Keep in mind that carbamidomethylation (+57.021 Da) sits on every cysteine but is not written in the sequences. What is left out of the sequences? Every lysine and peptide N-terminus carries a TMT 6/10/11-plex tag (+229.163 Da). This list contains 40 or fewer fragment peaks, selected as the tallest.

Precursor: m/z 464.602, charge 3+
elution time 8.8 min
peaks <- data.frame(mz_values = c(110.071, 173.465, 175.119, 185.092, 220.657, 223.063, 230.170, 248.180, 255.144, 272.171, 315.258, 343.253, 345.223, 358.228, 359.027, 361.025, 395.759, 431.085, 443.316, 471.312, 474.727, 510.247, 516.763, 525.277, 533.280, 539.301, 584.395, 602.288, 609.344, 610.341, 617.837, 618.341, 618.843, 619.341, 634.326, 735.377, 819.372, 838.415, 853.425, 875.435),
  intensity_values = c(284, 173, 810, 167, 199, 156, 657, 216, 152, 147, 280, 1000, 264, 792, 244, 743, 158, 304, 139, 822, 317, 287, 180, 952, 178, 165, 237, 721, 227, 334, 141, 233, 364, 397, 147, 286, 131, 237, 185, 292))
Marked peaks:
175.119 y1+
602.288 y5+
525.277 y9++
343.253 b1+
395.759 b5++
609.344 b9++
838.415 y7-NH3+
516.763 y9-NH3++
315.258 a1+
230.170 tag ion
Likeliest peptide: IPPPRPSQDR, probability 0.90
Modifications: only the fixed ones
Matched intensity: 38%
Bond coverage: 3 of 9
Measured neutral mass: 1390.784 Da

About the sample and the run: The analysed material came from Thermochaetoides thermophila. Sample details: strain: CGMCC 3.17990; material: mycelium; medium: CCM medium; time: 3 days growth; temperature: 30, 50 and 55 °C mixed in one TMT set; fraction: 1. Proteolytic enzyme: trypsin. Acquisition details: instrument Q Exactive Plus, fragmentation HCD.